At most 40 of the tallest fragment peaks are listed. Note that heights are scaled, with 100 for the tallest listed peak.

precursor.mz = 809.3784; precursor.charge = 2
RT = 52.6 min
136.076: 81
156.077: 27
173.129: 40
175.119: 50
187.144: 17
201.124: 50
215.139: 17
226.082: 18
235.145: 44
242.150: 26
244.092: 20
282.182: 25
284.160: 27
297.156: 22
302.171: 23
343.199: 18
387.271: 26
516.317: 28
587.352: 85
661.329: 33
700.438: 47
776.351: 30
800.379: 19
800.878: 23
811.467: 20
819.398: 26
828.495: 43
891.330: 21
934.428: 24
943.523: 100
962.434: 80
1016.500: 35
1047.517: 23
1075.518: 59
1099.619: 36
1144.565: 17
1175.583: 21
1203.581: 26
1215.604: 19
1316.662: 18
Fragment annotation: y1 (175.119), y6 (819.398), y7 (934.428), y8 (1047.517), y9 (1175.583), b2-NH3 (226.082), p-H2O^2 (800.379), p-NH3^2 (800.878)
Peptide: QNAEQLDSWLEER, probability 0.90
Modifications: none; Theoretical neutral mass: 1616.7431 Da; Explained intensity: 15%; Bond coverage: 5 of 12; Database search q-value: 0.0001; Neutral mass: 1616.742 Da; Order not fixed by the main ion series: Q1-E4, S8-E12
Apparently also in the isolation window: TVTLQIWDTAGQER/2 at m/z 809.42, with b2 (201.124), b3 (302.171), y6 (661.329), y7 (776.351), y8 (962.434), y9 (1075.518), y10 (1203.581), y11 (1316.662)

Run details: The runs appear to be proteomic (1 µg total) injections of what may be sand samples, possibly extracted with acetic acid. They fall into two groups (e1 and e2) with three runs each. The protein sample was treated with trypsin for digestion. Note that fragmentation was by HCD.